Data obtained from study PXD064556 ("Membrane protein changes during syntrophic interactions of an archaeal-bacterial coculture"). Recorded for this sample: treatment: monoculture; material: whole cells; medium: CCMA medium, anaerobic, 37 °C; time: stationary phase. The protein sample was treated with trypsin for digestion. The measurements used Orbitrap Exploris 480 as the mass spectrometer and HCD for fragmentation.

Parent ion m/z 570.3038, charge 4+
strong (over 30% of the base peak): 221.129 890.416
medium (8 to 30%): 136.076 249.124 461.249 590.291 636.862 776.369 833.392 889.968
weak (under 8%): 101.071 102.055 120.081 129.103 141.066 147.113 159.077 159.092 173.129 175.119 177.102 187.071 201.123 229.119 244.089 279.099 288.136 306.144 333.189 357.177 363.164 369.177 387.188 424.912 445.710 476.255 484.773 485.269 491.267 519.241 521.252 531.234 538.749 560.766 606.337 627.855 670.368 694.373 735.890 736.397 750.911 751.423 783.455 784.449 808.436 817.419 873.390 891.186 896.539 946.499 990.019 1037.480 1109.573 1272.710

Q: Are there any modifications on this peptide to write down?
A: No reportable modification.

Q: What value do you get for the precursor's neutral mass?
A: 2277.186 Da [(m/z − 1.00728) × 4].

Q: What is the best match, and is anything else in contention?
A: ADISIYDIDPEEKSGKKIEK
ID confidence: 0.99

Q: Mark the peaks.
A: 102.055 imm E | 129.103 y1-H2O | 136.076 imm Y | 147.113 y1 | 159.077 a2 | 187.071 b2 | 369.177 b4-H2O | 387.188 b4 | 424.912 y11(3+) | 627.855 y11-H2O(2+) | 636.862 y11(2+) | 694.373 y12(2+) | 736.397 y19(3+) | 750.911 y13(2+) | 808.436 y14(2+) | 889.968 y15(2+) | 946.499 y16(2+) | 990.019 y17(2+) | 1272.710 y11

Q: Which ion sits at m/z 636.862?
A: The m/z 636.862 peak is y11(2+), meaning the last 11 residues (PEEKSGKKIEK), charge 2+.

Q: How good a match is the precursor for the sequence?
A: We calculate m/z 570.3008, so the error is +5.3 ppm.

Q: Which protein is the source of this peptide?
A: Tungsten containing formylmethanofuran dehydrogenase, subunit A (fwdA, Q6LXU8, Methanococcus maripaludis), residues 464 to 483.